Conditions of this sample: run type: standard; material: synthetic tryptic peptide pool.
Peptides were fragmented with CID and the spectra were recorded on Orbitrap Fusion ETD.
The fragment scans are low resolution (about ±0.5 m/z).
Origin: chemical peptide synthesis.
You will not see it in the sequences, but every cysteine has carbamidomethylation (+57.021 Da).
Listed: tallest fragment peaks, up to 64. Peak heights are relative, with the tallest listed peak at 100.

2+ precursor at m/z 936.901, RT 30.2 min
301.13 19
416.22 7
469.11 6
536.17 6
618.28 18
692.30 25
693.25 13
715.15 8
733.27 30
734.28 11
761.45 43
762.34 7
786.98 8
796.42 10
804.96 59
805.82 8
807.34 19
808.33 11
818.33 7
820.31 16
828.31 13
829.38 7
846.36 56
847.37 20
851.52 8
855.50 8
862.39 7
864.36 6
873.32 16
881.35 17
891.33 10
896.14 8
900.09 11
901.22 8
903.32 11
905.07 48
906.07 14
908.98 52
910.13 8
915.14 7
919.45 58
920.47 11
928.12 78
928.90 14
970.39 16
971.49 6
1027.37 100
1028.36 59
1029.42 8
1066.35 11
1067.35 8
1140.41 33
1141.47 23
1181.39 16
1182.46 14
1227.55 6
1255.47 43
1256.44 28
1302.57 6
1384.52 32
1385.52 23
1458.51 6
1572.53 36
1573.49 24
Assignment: YTSHEDIGYDFEDGPK
Confidence in the match: secure, 99%
Modified residues: none; Monoisotopic mass: 1871.7850 Da; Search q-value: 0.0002; Observed mass: 1871.787 Da; Residues the ladder does not order: F11-E12, G14-K16
Peaks accounted for: y3 301.13, y4 416.22, b5 618.28, y6 692.30, y6 isotope 693.25, b6-18 715.15, b6 733.27, b6 isotope 734.28, y13^2+ 761.45, b13^2+ 786.98, y14^2+ 804.96, y7 807.34, y7 isotope 808.33, a7 818.33, b7-18 828.31, b7-18 isotope 829.38, b7 846.36, b7 isotope 847.37, y15^2+ 855.50, b8 903.32, precursor-18^2+ 928.12, y8 970.39, y8 isotope 971.49, y9 1027.37, y9 isotope 1028.36, b9 1066.35, b9 isotope 1067.35, y10 1140.41, y10 isotope 1141.47, b10 1181.39, b10 isotope 1182.46, y11 1255.47, y11 isotope 1256.44, y12 1384.52, y12 isotope 1385.52, b13 1572.53, b13 isotope 1573.49